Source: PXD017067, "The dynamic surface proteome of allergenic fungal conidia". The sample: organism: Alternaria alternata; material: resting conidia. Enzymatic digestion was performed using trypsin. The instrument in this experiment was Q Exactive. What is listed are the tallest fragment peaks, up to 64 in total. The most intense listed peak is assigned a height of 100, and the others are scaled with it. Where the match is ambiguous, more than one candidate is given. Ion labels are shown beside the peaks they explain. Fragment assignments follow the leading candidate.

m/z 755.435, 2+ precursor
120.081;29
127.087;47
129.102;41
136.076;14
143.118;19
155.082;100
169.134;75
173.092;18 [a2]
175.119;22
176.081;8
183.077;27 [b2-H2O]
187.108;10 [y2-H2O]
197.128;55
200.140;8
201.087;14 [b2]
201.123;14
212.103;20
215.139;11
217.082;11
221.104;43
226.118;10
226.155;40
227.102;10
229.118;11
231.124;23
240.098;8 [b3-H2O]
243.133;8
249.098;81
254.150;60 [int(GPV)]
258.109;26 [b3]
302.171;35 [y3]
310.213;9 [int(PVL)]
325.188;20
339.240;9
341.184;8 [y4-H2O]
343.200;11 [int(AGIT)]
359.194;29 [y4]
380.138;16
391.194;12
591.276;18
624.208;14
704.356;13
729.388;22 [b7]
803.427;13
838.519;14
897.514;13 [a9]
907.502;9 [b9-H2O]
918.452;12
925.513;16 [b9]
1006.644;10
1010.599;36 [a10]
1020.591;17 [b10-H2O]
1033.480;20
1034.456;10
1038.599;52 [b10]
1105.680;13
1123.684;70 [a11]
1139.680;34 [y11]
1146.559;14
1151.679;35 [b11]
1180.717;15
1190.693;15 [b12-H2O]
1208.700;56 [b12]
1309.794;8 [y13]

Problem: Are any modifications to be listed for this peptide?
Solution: No, none to report.

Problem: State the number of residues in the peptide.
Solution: It has 15 residues.

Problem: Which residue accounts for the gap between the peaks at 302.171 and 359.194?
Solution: Subtraction gives 57.023, which matches the residue mass of glycine (G) (57.021).

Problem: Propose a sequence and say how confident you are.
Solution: EAGITTRPVLIGPVS (99%)